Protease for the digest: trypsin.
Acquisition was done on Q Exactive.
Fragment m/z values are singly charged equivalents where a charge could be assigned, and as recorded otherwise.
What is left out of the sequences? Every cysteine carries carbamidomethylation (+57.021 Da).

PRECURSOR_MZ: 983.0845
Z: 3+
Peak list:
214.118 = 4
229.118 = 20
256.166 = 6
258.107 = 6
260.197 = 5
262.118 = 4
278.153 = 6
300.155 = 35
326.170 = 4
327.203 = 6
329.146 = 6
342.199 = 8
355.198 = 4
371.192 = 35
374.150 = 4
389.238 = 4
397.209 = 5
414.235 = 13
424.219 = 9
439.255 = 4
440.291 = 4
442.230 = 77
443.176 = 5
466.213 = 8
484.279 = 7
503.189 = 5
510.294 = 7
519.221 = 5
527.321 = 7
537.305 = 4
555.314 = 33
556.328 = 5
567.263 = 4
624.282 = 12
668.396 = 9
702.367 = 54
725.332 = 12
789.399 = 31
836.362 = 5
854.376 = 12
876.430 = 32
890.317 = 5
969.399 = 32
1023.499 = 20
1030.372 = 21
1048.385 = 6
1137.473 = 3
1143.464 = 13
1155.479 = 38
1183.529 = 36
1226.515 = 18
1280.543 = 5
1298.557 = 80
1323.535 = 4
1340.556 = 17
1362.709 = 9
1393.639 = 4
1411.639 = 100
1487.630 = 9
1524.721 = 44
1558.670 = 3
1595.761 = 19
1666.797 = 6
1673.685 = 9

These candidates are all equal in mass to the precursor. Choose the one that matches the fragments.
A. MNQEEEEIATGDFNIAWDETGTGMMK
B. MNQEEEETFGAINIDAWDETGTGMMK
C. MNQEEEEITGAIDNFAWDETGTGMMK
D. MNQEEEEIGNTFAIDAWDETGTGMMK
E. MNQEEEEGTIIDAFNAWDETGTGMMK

The answer is MNQEEEEGTIIDAFNAWDETGTGMMK, option E.

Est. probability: 99%
Ion assignments: y2 = 278.15, internal-IDA = 300.16, internal-IID = 342.20, b3 = 374.15, y4 = 466.21, b4 = 503.19, y5 = 567.26, y6 = 624.28, y7 = 725.33, y8-H2O = 836.36, y8 = 854.38, b7 = 890.32, y9 = 969.40, b9-H2O = 1030.37, b9 = 1048.39, y10-H2O = 1137.47, b10-H2O = 1143.46, y10 = 1155.48, y11 = 1226.52, y12-NH3 = 1323.54, y12 = 1340.56, y13 = 1487.63, y14 = 1558.67, y15 = 1673.69